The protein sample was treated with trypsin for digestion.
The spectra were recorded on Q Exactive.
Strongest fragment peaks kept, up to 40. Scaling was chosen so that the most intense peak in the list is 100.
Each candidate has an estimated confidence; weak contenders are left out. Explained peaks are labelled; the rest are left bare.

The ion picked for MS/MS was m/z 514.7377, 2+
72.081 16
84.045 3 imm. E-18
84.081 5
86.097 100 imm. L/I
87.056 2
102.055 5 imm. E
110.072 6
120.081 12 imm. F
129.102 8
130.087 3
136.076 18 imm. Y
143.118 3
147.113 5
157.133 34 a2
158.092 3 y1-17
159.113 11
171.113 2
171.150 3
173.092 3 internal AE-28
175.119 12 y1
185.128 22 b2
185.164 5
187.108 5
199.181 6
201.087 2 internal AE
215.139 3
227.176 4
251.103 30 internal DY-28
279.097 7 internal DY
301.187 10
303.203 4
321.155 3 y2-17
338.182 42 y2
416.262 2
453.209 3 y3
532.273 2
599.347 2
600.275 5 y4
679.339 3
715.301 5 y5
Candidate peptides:
  LAEDFDYR | 0.99
PTMs: none
Explained intensity: 74%
Cleavages seen: 6 of 7
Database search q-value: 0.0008
Neutral mass: 1027.461 Da